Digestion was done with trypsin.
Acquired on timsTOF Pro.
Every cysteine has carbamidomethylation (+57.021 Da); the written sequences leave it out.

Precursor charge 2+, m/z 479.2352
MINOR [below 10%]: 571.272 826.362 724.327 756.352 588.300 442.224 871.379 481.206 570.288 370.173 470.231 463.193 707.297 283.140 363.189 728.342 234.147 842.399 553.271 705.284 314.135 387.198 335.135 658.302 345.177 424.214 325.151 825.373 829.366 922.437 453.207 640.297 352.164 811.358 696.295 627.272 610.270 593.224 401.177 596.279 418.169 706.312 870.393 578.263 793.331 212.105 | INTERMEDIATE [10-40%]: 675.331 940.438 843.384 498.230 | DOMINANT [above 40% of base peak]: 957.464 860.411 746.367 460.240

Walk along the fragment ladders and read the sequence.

Precursor m/z 479.2352 at 2+ works out to 956.456 Da neutral mass.

y ladder, starting at 19.018 for water plus a proton, read from the C-terminus:
y2 234.147: +215.129 = perhaps K + S (order unknown)
y3 363.189: +129.042 = E
y4 460.240: +97.051 = P
y5 588.300: +128.060 = Q
y6 675.331: +87.031 = S
y7 746.367: +71.036 = A
y8 860.411: +114.044 = N
From: last y ion; to: whole peptide (MH+); difference: 97.05 = P

b series, N-terminal end first, starting from the mass of a proton (1.007):
b2 212.105: +211.098 = perhaps N + P (order unknown)
b3 283.140: +71.035 = A
b4 370.173: +87.033 = S
b5 498.230: +128.057 = Q
b7 724.327: +226.097 = perhaps E + P (order unknown)
b8 811.358: +87.031 = S
Last b -> MH+ - H2O (whole peptide): 128.09 = K

The spectrum matches PNASQPESK, whose calculated mass is 956.456 Da.

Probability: 0.99
Identified fragments:
- 212.105: b_2
- 234.147: y_2
- 283.140: b_3
- 314.135: internal PES
- 345.177: y_3-18
- 352.164: b_4-18
- 363.189: y_3
- 370.173: b_4
- 401.177: internal NASQ
- 460.240: y_4
- 470.231: precursor-18^2
- 481.206: b_5-17
- 498.230: b_5
- 570.288: y_5-18
- 571.272: y_5-17
- 578.263: b_6-17
- 588.300: y_5
- 658.302: y_6-17
- 675.331: y_6
- 706.312: b_7-18
- 707.297: b_7-17
- 724.327: b_7
- 746.367: y_7
- 811.358: b_8
- 842.399: y_8-18
- 843.384: y_8-17
- 860.411: y_8
- 957.464: precursor